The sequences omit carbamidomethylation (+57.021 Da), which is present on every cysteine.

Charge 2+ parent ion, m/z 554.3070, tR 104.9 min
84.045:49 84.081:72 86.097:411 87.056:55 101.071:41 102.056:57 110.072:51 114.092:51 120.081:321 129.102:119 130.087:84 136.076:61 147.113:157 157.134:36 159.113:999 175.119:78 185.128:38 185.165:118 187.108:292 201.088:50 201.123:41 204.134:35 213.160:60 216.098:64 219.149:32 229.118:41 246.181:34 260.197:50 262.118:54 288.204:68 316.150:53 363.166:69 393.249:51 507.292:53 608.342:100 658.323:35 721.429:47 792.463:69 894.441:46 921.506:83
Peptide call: SVEALTNFVK
Match probability: 99%
Modified residues: none
Calculated monoisotopic mass: 1106.5972 Da
Matched intensity: 83%
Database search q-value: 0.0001
From protein: Endoplasmic reticulum resident protein 44.2 (erp-44.2, Q17688)
Protein's organism: Caenorhabditis elegans
Measured neutral mass: 1106.599 Da
Order not shown by the fragments: S1-V2
Assigned peaks: 84.05: immonium E-H2O; 84.08: immonium K-NH3; 86.10: immonium L/I; 87.06: immonium N; 102.06: immonium E; 120.08: immonium F; 129.10: y1-H2O; 130.09: y1-NH3; 147.11: y1; 157.13: int(AL-CO); 159.11: a2; 185.13: int(AL); 187.11: b2; 201.09: int(EA); 201.12: int(VE-CO); 216.10: int(TN); 229.12: int(VE); 246.18: y2; 262.12: int(NF); 316.15: b3; 363.17: int(TNF); 393.25: y3; 507.29: y4; 608.34: y5; 721.43: y6; 792.46: y7; 921.51: y8

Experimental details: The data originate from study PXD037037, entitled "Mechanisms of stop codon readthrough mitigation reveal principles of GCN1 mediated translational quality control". Species in the dataset: Caenorhabditis elegans and Homo sapiens. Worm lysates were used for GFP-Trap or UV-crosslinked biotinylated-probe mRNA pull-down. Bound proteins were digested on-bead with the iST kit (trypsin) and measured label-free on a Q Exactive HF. Peptides were produced with trypsin as the protease. Acquisition details: instrument Q Exactive HF, fragmentation HCD.